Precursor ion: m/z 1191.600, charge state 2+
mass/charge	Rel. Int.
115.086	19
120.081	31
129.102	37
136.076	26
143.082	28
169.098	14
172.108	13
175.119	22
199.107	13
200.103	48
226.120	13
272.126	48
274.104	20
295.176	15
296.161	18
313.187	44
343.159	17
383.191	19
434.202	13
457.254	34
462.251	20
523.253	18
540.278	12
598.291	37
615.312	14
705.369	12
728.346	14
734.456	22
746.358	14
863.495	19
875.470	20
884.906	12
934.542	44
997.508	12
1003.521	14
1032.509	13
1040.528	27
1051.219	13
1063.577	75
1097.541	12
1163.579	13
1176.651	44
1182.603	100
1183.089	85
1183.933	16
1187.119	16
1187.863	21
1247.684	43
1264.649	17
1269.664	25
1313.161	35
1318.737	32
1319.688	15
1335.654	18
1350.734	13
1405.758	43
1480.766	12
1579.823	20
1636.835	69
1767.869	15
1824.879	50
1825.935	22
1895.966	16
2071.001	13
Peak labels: 115.086 internal AA-CO | 136.076 imm. Y | 143.082 internal AA | 172.108 a2 | 200.103 b2 | 295.176 b3-H2O | 296.161 b3-NH3 | 313.187 b3 | 383.191 b4-NH3 | 540.278 b6-H2O | 598.291 b7-NH3 | 615.312 b7 | 728.346 b8-H2O | 734.456 y6 | 746.358 b8 | 863.495 y7 | 934.542 y8 | 1063.577 y9 | 1097.541 b21^2 | 1176.651 y10 | 1182.603 prec-H2O^2 | 1183.089 prec-NH3^2 | 1247.684 y11 | 1318.737 y12 | 1405.758 y13 | 1579.823 y14 | 1636.835 y15 | 1767.869 y16 | 1824.879 y17 | 1895.966 y18
Best candidate: QAISSAGMGC(pam)SAAIEAERYLLGL [fairly high, 90%]
Modified residues: propionamide on C10; Formula: C101H168N28O34S2; Calculated mass: 2381.1719 Da; Explained intensity: 61%; Backbone bonds with an ion: 16 of 22; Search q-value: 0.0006; Organism: Akkermansia muciniphila; Observed mass: 2381.185 Da; Residues the ladder does not order: Q1-A2, R18-L21, G22-L23

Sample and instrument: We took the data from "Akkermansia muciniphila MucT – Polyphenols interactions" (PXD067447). Species: Akkermansia muciniphila ATCC BAA-835. Experimental condition: strain: MucT (ATCC BAA-835); material: cells; medium: basal medium; treatment: vehicle control; time: 12 h. Digested with trypsin. The peptide ions were fragmented by HCD; the mass spectrometer was Orbitrap Exploris 480.